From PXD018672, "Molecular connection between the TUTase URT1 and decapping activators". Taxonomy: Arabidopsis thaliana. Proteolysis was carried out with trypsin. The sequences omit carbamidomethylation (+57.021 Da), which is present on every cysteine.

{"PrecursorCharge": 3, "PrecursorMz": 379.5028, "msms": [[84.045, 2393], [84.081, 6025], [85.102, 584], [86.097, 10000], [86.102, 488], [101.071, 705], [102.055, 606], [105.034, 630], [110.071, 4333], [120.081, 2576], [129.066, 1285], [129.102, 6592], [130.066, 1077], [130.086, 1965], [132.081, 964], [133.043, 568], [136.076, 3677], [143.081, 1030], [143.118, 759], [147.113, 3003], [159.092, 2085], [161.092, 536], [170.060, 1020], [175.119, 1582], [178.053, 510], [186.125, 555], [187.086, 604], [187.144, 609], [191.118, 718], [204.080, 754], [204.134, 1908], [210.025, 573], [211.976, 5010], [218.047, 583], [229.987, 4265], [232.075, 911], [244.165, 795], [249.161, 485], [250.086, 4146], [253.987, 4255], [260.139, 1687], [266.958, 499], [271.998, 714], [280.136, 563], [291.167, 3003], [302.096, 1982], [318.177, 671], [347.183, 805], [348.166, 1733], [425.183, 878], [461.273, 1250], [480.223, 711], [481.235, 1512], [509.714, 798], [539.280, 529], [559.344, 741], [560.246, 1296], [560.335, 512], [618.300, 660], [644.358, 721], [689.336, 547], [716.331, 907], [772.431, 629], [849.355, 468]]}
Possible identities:
* TWCAHYNGK, 99%
PTMs: only the fixed ones | Molecular formula: C50H69N15O14S | Calculated monoisotopic mass: 1135.4869 Da | Mass error: -0.3 ppm | Measured neutral mass: 1135.487 Da | Order taken from the database: T1-W2
Explained peaks: y1-H2O (129.102), K-NH3 immonium (84.081), H immonium (110.071), Y immonium (136.076), y1 (147.113), W immonium (159.092), y1-NH3 (130.086), y2 (204.134), a2 (260.139), y4 (481.235), y7^2 (425.183), y8-NH3^2 (509.714), y3 (318.177), y5 (618.300), C(cam) immonium (133.043), y2-H2O (186.125), y6 (689.336), y7 (849.355)